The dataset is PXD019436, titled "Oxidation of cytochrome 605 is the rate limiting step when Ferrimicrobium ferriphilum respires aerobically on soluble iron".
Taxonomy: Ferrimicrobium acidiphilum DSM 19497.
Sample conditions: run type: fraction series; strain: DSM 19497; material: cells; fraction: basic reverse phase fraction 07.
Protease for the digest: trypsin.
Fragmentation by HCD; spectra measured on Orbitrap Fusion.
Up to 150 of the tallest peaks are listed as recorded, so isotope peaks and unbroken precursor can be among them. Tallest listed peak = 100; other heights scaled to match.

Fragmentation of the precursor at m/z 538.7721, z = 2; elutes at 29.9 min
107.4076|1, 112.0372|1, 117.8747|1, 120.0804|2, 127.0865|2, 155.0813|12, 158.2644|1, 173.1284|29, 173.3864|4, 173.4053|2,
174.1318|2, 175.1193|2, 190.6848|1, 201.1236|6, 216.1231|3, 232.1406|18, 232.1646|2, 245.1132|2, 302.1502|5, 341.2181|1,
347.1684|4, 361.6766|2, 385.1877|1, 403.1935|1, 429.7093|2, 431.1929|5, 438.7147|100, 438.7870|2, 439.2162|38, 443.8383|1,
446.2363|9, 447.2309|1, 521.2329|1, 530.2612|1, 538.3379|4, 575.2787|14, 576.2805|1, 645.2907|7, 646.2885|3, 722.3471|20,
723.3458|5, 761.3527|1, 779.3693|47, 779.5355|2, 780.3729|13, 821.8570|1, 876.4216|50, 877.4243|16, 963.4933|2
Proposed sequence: SIPGFEVDGR (prob. 0.99)
Molecular formula: C47H73N13O16 | Calculated monoisotopic mass: 1075.5298 Da | Mass error: -0.2 ppm | Bond coverage: 8 of 9 | Source protein: Dihydrolipoyl dehydrogenase (lpdG, A0A0D8FY79) | Species: Ferrimicrobium acidiphilum | Precursor neutral mass: 1075.530 Da
Ion assignments:
175.12	y1
232.14	y2
347.17	y3
446.24	y4
575.28	y5
722.35	y6
361.68	y6(2+)
779.37	y7
876.42	y8
438.71	y8(2+)
201.12	b2
761.35	y7-H2O
429.71	y8-H2O(2+)
173.13	a2
530.26	precursor-NH3(2+)
127.09	int PG-CO
155.08	int PG
302.15	int PGF
431.19	int PGFE
645.29	int PGFEVD
120.08	Imm-F
174.13	a2 isotope
439.22	y8(2+) isotope
576.28	y5 isotope
646.29	int PGFEVD isotope
723.35	y6 isotope
780.37	y7 isotope
877.42	y8 isotope